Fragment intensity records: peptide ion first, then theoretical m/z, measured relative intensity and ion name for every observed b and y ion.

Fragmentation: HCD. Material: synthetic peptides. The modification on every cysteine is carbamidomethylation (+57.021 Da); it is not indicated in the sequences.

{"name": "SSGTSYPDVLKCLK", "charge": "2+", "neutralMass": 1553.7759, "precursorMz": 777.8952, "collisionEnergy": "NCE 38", "mass_to_charge": [147.113, 175.071, 232.093, 260.197, 333.140, 420.173, 420.228, 486.781, 548.323, 568.313, 583.236, 661.407, 760.475, 875.502, 972.555, 1135.618, 1222.650, 1323.698, 1380.719], "relInt": [13, 21, 8, 9, 11, 3, 55, 26, 49, 5, 2, 27, 29, 15, 100, 13, 11, 1, 3], "label": ["y1+", "b2+", "b3+", "y2+", "b4+", "b5+", "y3+", "y8++", "y4+", "y9++", "b6+", "y5+", "y6+", "y7+", "y8+", "y9+", "y10+", "y11+", "y12+"]}

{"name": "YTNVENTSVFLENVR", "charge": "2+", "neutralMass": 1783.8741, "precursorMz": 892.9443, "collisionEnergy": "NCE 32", "mass_to_charge": [175.119, 265.118, 274.187, 379.161, 388.230, 478.230, 517.273, 607.272, 630.357, 721.315, 777.425, 822.363, 876.494, 963.526, 1064.573, 1178.616, 1307.659, 1406.727, 1520.770], "relInt": [21, 22, 6, 54, 26, 17, 26, 6, 26, 2, 69, 3, 26, 66, 44, 68, 100, 21, 13], "label": ["y1+", "b2+", "y2+", "b3+", "y3+", "b4+", "y4+", "b5+", "y5+", "b6+", "y6+", "b7+", "y7+", "y8+", "y9+", "y10+", "y11+", "y12+", "y13+"]}

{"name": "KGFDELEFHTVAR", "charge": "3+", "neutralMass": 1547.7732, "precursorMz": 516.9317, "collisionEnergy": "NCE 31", "mass_to_charge": [175.119, 186.124, 246.156, 289.134, 292.169, 333.192, 345.224, 365.703, 410.198, 430.225, 446.272, 448.219, 486.767, 551.288, 552.261, 577.262, 583.331, 602.785, 608.801, 652.320, 682.336, 687.838, 690.346, 710.846, 730.399, 819.388, 859.442, 966.457, 972.526, 1101.569, 1216.596], "relInt": [16, 5, 11, 1, 42, 3, 25, 33, 1, 7, 100, 8, 14, 14, 11, 11, 51, 4, 20, 1, 15, 2, 12, 54, 31, 22, 24, 18, 9, 3, 4], "label": ["y1+", "b2+", "y2+", "b5++", "y5++", "b3+", "y3+", "y6++", "b7++", "y7++", "y4+", "b4+", "y8++", "y9++", "b9++", "b5+", "y5+", "b10++", "y10++", "b11++", "y11++", "b12++", "b6+", "y12++", "y6+", "b7+", "y7+", "b8+", "y8+", "y9+", "y10+"]}

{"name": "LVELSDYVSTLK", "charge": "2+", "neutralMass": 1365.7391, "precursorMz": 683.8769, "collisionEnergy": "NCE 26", "mass_to_charge": [147.113, 213.160, 260.197, 342.202, 361.245, 448.277, 455.286, 456.737, 513.279, 542.318, 547.345, 577.801, 627.335, 657.345, 710.408, 820.409, 825.435, 912.467, 919.477, 1025.551, 1154.594, 1253.662], "relInt": [10, 100, 5, 59, 6, 22, 11, 2, 1, 4, 11, 5, 7, 5, 15, 4, 23, 76, 5, 44, 91, 5], "label": ["y1+", "b2+", "y2+", "b3+", "y3+", "y4+", "b4+", "y8++", "y9++", "b5+", "y5+", "y10++", "y11++", "b6+", "y6+", "b7+", "y7+", "y8+", "b8+", "y9+", "y10+", "y11+"]}

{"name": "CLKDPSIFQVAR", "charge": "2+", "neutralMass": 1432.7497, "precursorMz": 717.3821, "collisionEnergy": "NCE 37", "mass_to_charge": [175.119, 246.156, 274.122, 345.224, 402.217, 459.264, 473.283, 517.244, 580.825, 620.352, 733.436, 820.468, 917.520, 1032.547, 1160.642], "relInt": [10, 2, 7, 2, 2, 3, 2, 10, 2, 7, 4, 7, 100, 20, 9], "label": ["y1+", "y2+", "b2+", "y3+", "b3+", "y8++", "y4+", "b4+", "y10++", "y5+", "y6+", "y7+", "y8+", "y9+", "y10+"]}

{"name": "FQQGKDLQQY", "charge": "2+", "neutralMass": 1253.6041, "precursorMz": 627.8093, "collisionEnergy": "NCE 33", "mass_to_charge": [182.081, 276.134, 310.140, 404.193, 409.214, 438.198, 461.214, 473.243, 589.309, 704.336, 794.404, 817.420, 851.426, 979.484], "relInt": [33, 100, 20, 14, 3, 4, 4, 6, 3, 16, 5, 22, 28, 20], "label": ["y1+", "b2+", "y2+", "b3+", "b7++", "y3+", "b4+", "b8++", "b5+", "b6+", "y6+", "b7+", "y7+", "y8+"]}

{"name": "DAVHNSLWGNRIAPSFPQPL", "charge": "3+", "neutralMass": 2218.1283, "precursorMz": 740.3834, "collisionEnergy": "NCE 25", "mass_to_charge": [132.102, 229.155, 357.213, 423.199, 454.266, 537.242, 601.334, 624.274, 625.805, 682.347, 717.865, 737.358, 766.392, 785.419, 809.908, 883.442, 923.437, 931.968, 995.998, 1434.724], "relInt": [1, 100, 1, 3, 10, 1, 1, 1, 1, 2, 12, 2, 1, 2, 7, 32, 2, 2, 69, 2], "label": ["y1+", "y2+", "y3+", "b4+", "y4+", "b5+", "y5+", "b6+", "b11++", "b12++", "b13++", "b7+", "b14++", "y7+", "b15++", "b16++", "b8+", "b17++", "b18++", "b13+"]}

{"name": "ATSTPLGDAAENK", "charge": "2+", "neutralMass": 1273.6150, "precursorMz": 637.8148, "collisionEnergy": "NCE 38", "mass_to_charge": [147.113, 173.092, 261.156, 390.198, 457.733, 458.225, 461.235, 532.273, 647.299, 704.321, 817.405, 914.458, 1015.505, 1102.537], "relInt": [59, 89, 46, 14, 49, 9, 31, 48, 16, 77, 44, 100, 11, 10], "label": ["y1+", "b2+", "y2+", "y3+", "y9++", "b5+", "y4+", "y5+", "y6+", "y7+", "y8+", "y9+", "y10+", "y11+"]}

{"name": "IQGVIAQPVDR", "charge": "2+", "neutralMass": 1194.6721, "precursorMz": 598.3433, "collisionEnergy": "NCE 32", "mass_to_charge": [175.119, 242.150, 290.146, 299.171, 307.666, 389.214, 398.240, 399.727, 449.261, 486.267, 511.324, 541.801, 582.361, 614.326, 685.363, 710.420, 798.447, 897.515, 954.537, 1082.595], "relInt": [14, 38, 2, 30, 1, 1, 13, 1, 1, 29, 1, 2, 1, 13, 46, 1, 64, 9, 100, 3], "label": ["y1+", "b2+", "y2+", "b3+", "y5++", "y3+", "b4+", "y7++", "y8++", "y4+", "b5+", "y10++", "b6+", "y5+", "y6+", "b7+", "y7+", "y8+", "y9+", "y10+"]}

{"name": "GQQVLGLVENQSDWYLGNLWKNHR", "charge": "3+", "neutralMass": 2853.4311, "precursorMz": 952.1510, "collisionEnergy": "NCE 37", "mass_to_charge": [175.119, 186.087, 312.178, 314.146, 413.214, 426.221, 526.298, 554.316, 650.849, 696.404, 740.395, 743.889, 853.479, 965.969, 967.522, 1024.544, 1030.490, 1137.628, 1165.077, 1166.616, 1300.691, 1486.770, 1601.797, 1688.829], "relInt": [39, 78, 27, 100, 20, 39, 3, 33, 4, 3, 28, 5, 14, 4, 11, 51, 5, 33, 2, 4, 24, 18, 6, 8], "label": ["y1+", "b2+", "y2+", "b3+", "b4+", "y3+", "b5+", "y4+", "y10++", "b7+", "y5+", "y11++", "y6+", "y15++", "y7+", "y8+", "y16++", "y9+", "y19++", "b11+", "y10+", "y11+", "y12+", "y13+"]}

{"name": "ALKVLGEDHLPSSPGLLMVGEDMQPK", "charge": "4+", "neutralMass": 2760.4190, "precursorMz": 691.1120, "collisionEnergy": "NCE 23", "mass_to_charge": [147.113, 185.128, 244.166, 313.223, 372.224, 374.171, 402.681, 412.292, 452.216, 482.265, 501.272, 503.265, 517.736, 525.376, 538.809, 538.966, 574.278, 576.661, 618.292, 620.341, 630.851, 653.364, 672.371, 674.367, 715.385, 747.334, 751.404, 753.728, 797.408, 804.356, 807.946, 864.488, 903.424, 930.008, 979.543, 1008.053, 1034.464, 1076.610, 1130.088, 1147.549], "relInt": [3, 1, 35, 1, 6, 1, 1, 2, 21, 1, 2, 7, 16, 1, 5, 15, 5, 49, 10, 21, 2, 16, 5, 7, 1, 18, 31, 2, 1, 100, 73, 91, 36, 37, 3, 1, 16, 2, 3, 2], "label": ["y1+", "b2+", "y2+", "b3+", "y3+", "y6++", "y7++", "b4+", "y8++", "b14+++", "b15+++", "y4+", "y9++", "b5+", "b10++", "b16+++", "y10++", "b17+++", "y5+", "b18+++", "b12++", "b19+++", "b20+++", "b13++", "b21+++", "y6+", "b15++", "b22+++", "b23+++", "y7+", "b16++", "b17++", "y8+", "b18++", "b19++", "b20++", "y9+", "b10+", "b22++", "y10+"]}